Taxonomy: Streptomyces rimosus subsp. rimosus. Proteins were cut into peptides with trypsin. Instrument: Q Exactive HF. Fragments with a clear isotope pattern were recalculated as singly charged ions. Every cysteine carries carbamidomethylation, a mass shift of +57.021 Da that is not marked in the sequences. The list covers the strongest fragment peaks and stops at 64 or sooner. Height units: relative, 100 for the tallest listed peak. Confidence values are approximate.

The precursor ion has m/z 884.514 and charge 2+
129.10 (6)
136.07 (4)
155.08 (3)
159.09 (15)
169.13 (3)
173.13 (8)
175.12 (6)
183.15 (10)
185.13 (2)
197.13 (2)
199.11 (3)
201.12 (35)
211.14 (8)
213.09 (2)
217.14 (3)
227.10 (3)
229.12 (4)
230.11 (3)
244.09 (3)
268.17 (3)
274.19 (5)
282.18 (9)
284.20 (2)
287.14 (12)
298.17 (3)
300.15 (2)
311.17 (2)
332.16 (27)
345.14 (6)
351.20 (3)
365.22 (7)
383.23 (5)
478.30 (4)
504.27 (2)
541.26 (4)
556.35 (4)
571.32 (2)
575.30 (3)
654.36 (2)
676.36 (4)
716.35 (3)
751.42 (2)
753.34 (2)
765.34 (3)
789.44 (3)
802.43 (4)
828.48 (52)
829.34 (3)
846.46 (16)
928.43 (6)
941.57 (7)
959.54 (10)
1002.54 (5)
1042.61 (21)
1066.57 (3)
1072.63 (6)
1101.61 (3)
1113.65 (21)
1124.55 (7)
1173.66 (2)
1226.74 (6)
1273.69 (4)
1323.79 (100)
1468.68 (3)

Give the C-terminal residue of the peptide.
R, arginine.

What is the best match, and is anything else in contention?
SLMLPIATLPAAALMVR
Probability correct: 99%

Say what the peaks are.
173.13 a2, 175.12 y1, 183.15 LP-CO internal, 185.13 IA internal, 201.12 b2, 211.14 LP internal, 274.19 y2, 282.18 PIA internal, 311.17 PAAA internal, 332.16 b3, 383.23 PIAT internal, 828.48 y8, 941.57 y9, 1042.61 y10, 1113.65 y11, 1226.74 y12, 1323.79 y13

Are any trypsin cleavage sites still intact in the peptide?
No site was missed.

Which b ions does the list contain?
b2 and b3.

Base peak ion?
m/z 1323.79 represents y13, namely the last 13 residues (PIATLPAAALMVR), charge 1+.

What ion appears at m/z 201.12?
The signal at m/z 201.12 is annotated b2: the first 2 residues (SL), charge 1+.